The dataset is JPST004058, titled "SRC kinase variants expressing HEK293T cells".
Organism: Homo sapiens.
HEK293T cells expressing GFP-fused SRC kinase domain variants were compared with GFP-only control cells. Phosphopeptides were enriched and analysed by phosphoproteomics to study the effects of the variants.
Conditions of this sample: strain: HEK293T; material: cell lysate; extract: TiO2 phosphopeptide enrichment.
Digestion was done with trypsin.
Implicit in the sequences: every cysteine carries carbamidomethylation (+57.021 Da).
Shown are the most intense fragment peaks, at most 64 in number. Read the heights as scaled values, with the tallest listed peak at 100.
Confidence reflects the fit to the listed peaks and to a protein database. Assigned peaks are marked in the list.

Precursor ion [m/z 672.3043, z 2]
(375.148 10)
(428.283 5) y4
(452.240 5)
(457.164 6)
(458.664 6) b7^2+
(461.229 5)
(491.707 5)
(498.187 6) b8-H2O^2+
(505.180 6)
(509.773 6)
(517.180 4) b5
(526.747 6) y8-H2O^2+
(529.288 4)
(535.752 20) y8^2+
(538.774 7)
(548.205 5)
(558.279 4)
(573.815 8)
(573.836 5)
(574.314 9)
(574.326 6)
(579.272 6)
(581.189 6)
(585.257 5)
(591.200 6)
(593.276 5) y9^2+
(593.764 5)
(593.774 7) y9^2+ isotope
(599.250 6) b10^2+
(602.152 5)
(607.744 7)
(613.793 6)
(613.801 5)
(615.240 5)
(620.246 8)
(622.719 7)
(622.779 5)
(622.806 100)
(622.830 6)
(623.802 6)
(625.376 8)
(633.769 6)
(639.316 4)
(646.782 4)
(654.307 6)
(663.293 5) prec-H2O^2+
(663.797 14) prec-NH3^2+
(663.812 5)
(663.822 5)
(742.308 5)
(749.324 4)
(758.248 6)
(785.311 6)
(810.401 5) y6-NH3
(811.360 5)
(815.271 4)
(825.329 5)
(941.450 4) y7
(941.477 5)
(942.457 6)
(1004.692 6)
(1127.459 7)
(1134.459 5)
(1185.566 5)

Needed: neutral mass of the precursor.
M = (m/z − 1.00728) × 2 = 1342.594 Da.

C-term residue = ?
Residue: lysine (K).

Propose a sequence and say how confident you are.
SADENY(ph)RPLAK
Conf.: 99%

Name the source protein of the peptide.
Pericentriolar material 1 protein (PCM1, Q15154), residues 960 to 970.

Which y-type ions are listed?
y4, y7, y8 and y9.

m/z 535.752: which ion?
It is y8^2+ at m/z 535.752: the last 8 residues (ENYRPLAK), charge 2+.

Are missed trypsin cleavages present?
There are none.